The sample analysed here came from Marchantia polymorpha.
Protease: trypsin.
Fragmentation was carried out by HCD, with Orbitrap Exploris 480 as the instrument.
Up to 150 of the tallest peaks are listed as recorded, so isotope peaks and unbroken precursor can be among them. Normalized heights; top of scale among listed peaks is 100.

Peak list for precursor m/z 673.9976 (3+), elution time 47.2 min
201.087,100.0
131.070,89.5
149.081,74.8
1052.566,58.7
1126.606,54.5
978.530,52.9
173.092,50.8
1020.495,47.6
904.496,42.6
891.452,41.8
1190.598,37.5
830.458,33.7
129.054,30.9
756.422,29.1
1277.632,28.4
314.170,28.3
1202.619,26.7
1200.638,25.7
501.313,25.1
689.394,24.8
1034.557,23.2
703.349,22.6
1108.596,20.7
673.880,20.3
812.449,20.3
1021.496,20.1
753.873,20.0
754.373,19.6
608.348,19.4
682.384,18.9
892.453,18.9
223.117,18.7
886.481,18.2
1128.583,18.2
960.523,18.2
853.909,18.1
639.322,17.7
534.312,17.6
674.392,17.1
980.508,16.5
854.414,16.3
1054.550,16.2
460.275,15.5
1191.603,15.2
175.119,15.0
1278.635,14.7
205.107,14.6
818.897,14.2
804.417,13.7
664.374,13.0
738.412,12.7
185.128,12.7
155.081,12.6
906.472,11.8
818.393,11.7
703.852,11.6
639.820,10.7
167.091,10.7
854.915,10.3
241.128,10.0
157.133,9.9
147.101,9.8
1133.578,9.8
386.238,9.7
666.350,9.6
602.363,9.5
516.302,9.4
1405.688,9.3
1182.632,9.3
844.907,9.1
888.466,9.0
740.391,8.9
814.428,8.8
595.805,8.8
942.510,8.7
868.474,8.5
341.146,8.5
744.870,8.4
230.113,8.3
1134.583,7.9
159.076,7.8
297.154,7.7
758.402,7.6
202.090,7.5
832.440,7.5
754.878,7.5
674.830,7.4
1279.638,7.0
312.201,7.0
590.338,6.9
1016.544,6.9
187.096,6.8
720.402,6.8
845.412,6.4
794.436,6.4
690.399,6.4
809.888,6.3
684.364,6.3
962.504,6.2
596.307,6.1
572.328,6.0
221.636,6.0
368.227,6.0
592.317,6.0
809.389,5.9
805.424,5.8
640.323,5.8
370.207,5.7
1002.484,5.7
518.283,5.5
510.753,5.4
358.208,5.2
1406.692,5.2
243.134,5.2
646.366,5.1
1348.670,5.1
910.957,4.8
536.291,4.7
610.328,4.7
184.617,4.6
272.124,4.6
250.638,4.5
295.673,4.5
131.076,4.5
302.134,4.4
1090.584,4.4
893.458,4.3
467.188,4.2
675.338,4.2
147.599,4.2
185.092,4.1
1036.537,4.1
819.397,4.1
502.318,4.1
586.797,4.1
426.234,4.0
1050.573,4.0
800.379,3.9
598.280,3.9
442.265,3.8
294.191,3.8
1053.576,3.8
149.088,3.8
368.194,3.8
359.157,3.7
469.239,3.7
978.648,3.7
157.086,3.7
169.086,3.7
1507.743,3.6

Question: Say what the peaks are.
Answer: 175.12 (y1), 501.31 (y4), 602.36 (y5), 689.39 (y6), 804.42 (y7), 891.45 (y8), 1020.50 (y9), 510.75 (y9 2+), 1133.58 (y10), 1190.60 (y11), 595.81 (y11 2+), 1277.63 (y12), 639.32 (y12 2+), 1348.67 (y13), 1405.69 (y14), 703.35 (y14 2+), 753.87 (y15 2+), 818.39 (y16 2+), 853.91 (y17 2+), 201.09 (b2), 314.17 (b3), 1002.48 (y9-H2O), 586.80 (y11-H2O 2+), 744.87 (y15-H2O 2+), 809.39 (y16-H2O 2+), 844.91 (y17-H2O 2+), 173.09 (a2), 230.11 (internal TGA), 302.13 (internal AET), 359.16 (internal AETG), 202.09 (b2 isotope), 502.32 (y4 isotope), 596.31 (y11 2+ isotope), 639.82 (y12 2+ isotope), 640.32 (y12 2+ 2nd isotope), 690.40 (y6 isotope), 703.85 (y14 2+ isotope), 754.37 (y15 2+ isotope), 754.88 (y15 2+ 2nd isotope), 805.42 (y7 isotope), 809.89 (y16-H2O 2+ isotope), 818.90 (y16 2+ isotope), 819.40 (y16 2+ 2nd isotope), 845.41 (y17-H2O 2+ isotope), 854.41 (y17 2+ isotope), 854.92 (y17 2+ 2nd isotope), 892.45 (y8 isotope), 893.46 (y8 2nd isotope), 1021.50 (y9 isotope), 1134.58 (y10 isotope), 1191.60 (y11 isotope), 1278.64 (y12 isotope), 1279.64 (y12 2nd isotope), 1406.69 (y14 isotope)

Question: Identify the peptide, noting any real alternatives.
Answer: AEIAETGASGLESDSTPTKR
Probability correct: 0.99
Lower-ranked matches: n/a

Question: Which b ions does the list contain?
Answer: b2 and b3.

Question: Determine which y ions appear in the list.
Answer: y1, y4, y5, y6, y7, y8, y9, y10, y11, y12, y13, y14, y15, y16 and y17.